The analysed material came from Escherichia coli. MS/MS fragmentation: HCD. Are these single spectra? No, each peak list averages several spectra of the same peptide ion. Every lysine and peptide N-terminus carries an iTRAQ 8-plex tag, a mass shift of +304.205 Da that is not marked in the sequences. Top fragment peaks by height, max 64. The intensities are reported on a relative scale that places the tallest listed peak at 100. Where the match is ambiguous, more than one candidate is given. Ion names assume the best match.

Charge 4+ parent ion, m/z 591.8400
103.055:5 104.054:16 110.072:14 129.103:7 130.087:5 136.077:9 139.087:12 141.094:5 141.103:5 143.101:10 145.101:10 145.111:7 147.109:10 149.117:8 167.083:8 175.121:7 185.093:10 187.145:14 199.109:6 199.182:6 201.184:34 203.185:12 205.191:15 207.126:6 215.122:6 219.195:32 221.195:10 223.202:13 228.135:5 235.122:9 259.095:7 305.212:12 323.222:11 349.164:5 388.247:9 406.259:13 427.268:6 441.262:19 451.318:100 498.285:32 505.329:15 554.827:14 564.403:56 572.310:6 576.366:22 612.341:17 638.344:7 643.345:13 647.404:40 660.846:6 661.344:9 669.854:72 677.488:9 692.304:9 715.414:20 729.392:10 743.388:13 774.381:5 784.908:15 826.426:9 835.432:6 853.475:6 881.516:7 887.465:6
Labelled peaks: 110.072 imm. H; 207.126 internal PH-CO; 228.135 internal NL; 235.122 internal PH; 305.212 intact tag; 349.164 internal PHN; 406.259 b1; 441.262 b6++; 451.318 y1; 498.285 b7++; 505.329 b2; 554.827 b8++; 564.403 y2; 576.366 b3; 612.341 b9++; 647.404 b4; 660.846 b10-H2O++; 661.344 b10-NH3++; 669.854 b10++; 677.488 y3; 692.304 internal PHNLDD; 743.388 b11++; 784.908 b12-H2O++; 835.432 b13-H2O++; 881.516 b6
Proposed sequence: TVAAPHNLDDFTTLLK
Estimated probability: 99%
Cleavages seen: 13 of 15 | Protein's organism: Escherichia coli | Residues the ladder does not order: P5-H6